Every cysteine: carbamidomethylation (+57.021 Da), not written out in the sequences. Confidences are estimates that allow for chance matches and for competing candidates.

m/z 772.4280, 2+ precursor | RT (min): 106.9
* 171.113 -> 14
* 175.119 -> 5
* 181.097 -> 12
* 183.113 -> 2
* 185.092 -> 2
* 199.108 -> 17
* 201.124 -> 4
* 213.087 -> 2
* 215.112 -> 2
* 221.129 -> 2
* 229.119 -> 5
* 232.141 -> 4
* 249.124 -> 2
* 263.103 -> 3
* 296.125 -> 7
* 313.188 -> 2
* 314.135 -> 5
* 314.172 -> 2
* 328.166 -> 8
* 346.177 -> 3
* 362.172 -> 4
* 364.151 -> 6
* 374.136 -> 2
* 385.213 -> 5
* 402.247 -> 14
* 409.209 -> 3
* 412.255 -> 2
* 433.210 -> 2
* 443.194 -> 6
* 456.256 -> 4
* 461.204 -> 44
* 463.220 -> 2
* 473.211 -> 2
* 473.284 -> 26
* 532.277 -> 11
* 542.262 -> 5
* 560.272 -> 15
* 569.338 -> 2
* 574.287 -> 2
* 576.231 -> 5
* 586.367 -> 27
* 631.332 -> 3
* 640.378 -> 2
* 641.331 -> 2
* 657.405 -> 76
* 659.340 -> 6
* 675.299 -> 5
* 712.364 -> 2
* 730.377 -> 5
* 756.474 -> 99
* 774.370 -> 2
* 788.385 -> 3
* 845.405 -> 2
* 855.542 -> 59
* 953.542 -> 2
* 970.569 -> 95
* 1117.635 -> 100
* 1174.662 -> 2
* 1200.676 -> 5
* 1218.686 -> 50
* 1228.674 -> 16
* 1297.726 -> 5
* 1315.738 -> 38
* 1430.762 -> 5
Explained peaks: 171.11 [int. VA] | 175.12 [y1] | 181.10 [int. PT-H2O] | 185.09 [int. DP-CO] | 199.11 [int. PT] | 201.12 [a2] | 213.09 [int. DP] | 215.11 [y2-NH3] | 221.13 [int. TF-CO] | 229.12 [b2] | 232.14 [y2] | 249.12 [int. TF] | 263.10 [int. FD] | 296.13 [int. DPT-H2O] | 313.19 [int. AIAG] | 314.14 [int. DPT] | 314.17 [int. DVV] | 328.17 [int. PTF-H2O] | 346.18 [int. PTF] | 362.17 [int. FDV] | 364.15 [int. TFD] | 402.25 [y4] | 409.21 [b4-H2O] | 456.26 [y5-NH3] | 461.20 [int. DPTF] | 463.22 [int. TFDV] | 473.28 [y5] | 560.27 [int. PTFDV] | 569.34 [y6-NH3] | 574.29 [b5] | 586.37 [y6] | 640.38 [y7-NH3] | 657.41 [y7] | 659.34 [int. PTFDVV] | 756.47 [y8] | 788.39 [b7] | 855.54 [y9] | 953.54 [y10-NH3] | 970.57 [y10] | 1117.64 [y11] | 1200.68 [y12-H2O] | 1218.69 [y12] | 1297.73 [y13-H2O] | 1315.74 [y13] | 1430.76 [y14]
Best candidate: IDPTFDVVAIAGLGR
Match confidence: confident, 99%
Mods: none | Elemental formula: C70H114N18O21 | Calculated monoisotopic mass: 1542.8406 Da | Precursor error: +0.6 ppm | Explained intensity: 91% | Cleavages seen: 13 of 14 | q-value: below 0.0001 | Source protein: Cytosol aminopeptidase (g.23115, A0A1B6EK62)

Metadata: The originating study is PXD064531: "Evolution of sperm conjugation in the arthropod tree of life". Sample conditions: organism: Cuerna striata; material: spermatostyles (pooled from several males); extract: SDS-PAGE gel slice, in-gel tryptic digest; fraction: gel slice 2. Proteolysis was carried out with trypsin. The instrument used was Orbitrap Fusion Lumos.